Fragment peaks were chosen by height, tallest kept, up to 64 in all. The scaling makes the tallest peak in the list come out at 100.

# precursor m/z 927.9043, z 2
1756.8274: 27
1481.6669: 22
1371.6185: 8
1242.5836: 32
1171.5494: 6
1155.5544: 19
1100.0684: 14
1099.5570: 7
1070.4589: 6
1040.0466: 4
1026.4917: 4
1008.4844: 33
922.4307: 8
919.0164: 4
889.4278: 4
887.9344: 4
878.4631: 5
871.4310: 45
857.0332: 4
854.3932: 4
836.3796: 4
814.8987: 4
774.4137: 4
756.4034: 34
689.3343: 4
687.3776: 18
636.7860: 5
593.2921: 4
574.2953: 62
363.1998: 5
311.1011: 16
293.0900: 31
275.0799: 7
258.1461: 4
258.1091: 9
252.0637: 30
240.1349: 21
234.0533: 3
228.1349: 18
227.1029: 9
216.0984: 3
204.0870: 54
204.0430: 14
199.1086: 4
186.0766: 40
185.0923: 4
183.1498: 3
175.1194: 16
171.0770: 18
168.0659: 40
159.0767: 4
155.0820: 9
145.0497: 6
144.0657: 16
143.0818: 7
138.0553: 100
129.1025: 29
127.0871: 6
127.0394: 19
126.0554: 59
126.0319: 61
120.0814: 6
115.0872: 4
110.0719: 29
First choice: GTVQESFHDS(ph)LPNTSR
Certainty: very high
Elemental formula: C74H116N23O31P; Calculated mass: 1853.7945 Da; Precursor mass error: -0.3 ppm; Bond coverage: 6 of 15; Protein match: Protein TBATA (A0A913WTU1); Protein positions: 20-35; Residues the ladder does not order: G1-T2, Q4-S10, P12-N13, T14-S15
Fragment assignments: 175.1194 is y1, 363.1998 is y3, 574.2953 is y5, 687.3776 is y6, 159.0767 is b2, 258.1461 is b3, 756.4034 is y7-H3PO4, 871.4310 is y8-H3PO4, 1008.4844 is y9-H3PO4, 1155.5544 is y10-H3PO4, 1242.5836 is y11-H3PO4, 240.1349 is b3-H2O, 1070.4589 is b10-H3PO4, 110.0719 is immonium H, 120.0814 is immonium F

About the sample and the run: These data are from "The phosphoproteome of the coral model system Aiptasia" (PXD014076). The sample derives from Exaiptasia diaphana. The sample: material: whole anemones; extract: TiO2 phosphopeptide enrichment after high pH fractionation. Protease for the digest: trypsin. Multiply charged fragments may be listed at their singly charged m/z, since the data were charge-deconvoluted.